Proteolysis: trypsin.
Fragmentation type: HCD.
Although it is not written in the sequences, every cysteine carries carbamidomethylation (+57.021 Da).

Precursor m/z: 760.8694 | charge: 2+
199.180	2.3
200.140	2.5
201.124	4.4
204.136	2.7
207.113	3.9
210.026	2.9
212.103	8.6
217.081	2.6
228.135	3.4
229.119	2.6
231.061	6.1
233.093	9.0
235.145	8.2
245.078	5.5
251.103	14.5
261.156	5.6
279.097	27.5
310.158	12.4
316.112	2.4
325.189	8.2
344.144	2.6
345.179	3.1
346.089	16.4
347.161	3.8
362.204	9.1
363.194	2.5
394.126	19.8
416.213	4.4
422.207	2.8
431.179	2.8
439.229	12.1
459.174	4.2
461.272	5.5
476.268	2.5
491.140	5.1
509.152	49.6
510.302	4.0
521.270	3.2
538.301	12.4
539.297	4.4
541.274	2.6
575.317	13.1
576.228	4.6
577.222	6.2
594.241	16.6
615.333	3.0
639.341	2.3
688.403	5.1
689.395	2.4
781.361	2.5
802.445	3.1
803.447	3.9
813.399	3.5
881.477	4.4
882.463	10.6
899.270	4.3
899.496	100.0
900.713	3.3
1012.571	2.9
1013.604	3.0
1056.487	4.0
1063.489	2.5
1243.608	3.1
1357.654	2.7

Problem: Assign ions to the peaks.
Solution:
int NI-CO	200.14
int VT	201.12
int PN	212.10
int NI	228.14
int DI	229.12
int DD	231.06
a2	251.10
y2	261.16
b2	279.10
int IPN	325.19
int DDI	344.14
y3-NH3	345.18
int DDD	346.09
y3	362.20
b3	394.13
int PNIN	439.23
int DDDI	459.17
y4	461.27
b4-H2O	491.14
b4	509.15
int PNINV	538.30
y5	575.32
y6	688.40
y7	802.45
y8-H2O	881.48
y8-NH3	882.46
y8	899.50
y9	1012.57
y12	1357.65

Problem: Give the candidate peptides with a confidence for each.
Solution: YDDDIPNINVTNK
Match confidence: high, 99%

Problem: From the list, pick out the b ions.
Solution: b2, b3 and b4.

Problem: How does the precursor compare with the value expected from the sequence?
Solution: The deviation from the calculated m/z of 760.8650 is +5.8 ppm.